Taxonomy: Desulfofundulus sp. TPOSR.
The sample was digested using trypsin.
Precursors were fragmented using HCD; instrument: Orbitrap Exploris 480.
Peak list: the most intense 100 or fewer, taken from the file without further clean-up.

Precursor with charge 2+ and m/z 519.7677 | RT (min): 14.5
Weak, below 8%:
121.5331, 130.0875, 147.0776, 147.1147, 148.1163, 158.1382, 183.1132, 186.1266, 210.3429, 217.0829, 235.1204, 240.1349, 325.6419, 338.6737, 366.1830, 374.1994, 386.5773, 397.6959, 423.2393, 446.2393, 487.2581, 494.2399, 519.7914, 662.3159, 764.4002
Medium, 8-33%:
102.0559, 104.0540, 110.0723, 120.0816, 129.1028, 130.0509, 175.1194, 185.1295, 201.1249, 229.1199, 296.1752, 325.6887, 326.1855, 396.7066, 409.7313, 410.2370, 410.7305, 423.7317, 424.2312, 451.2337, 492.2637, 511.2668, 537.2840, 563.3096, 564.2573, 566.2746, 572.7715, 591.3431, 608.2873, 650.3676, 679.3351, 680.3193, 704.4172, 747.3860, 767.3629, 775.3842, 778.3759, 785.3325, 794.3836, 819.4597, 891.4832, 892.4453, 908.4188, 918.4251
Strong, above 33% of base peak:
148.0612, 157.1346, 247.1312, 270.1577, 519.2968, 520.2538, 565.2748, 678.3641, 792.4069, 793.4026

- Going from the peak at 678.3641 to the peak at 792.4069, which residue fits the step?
  It works out to 114.0428, which fits asparagine (N) (residue mass 114.0429).

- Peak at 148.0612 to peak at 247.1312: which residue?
  The spacing comes out at 99.0700. That corresponds to valine (V), residue mass 99.0684.

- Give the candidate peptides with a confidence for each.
  1) LAEHNINVE (0.99)

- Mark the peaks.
  102.06	imm. E
110.07	imm. H
130.05	y(1)-H2O
148.06	y(1)
157.13	a(2)
158.14	a(2)+i
185.13	b(2)
229.12	y(2)-H2O
247.13	y(2)
396.71	b(7)(2+)
423.24	a(4)
446.24	b(8)(2+)
451.23	b(4)
494.24	int. EHNI
537.28	a(5)
565.27	b(5)
566.27	b(5)+i
650.37	a(6)
678.36	b(6)
775.38	b(7)-NH3
792.41	b(7)
891.48	b(8)
908.42	y(8)-NH3

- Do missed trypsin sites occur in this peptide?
  The peptide contains none.